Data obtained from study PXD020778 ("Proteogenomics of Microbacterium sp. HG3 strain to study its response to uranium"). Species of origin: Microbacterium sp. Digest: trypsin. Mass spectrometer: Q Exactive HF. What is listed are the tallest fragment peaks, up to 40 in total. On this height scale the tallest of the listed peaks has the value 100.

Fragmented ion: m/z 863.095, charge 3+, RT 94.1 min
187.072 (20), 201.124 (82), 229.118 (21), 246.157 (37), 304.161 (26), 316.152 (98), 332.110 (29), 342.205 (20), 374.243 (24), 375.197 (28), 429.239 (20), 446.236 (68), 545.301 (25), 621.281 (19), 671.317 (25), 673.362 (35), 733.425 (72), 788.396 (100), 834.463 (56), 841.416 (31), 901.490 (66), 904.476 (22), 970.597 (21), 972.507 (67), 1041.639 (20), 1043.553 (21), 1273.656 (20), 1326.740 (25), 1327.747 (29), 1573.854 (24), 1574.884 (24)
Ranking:
* RTYSYLGPAGTFTEAALDQVAEAR (confidence 99%)
Modifications: none
Formula: C114H175N31O38
Calculated mass: 2586.2714 Da
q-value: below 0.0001
From protein: Prephenate dehydratase (pheA, A0ACD4B4W1)
Peak annotations: {"internal LD-CO": 201.124, "internal LD": 229.118, "y2": 246.157, "y3": 375.197, "y4": 446.236, "y5": 545.301, "b5": 671.317, "y6": 673.362, "y7": 788.396, "b7": 841.416, "y8": 901.490, "y9": 972.507, "y10": 1043.553, "y12": 1273.656}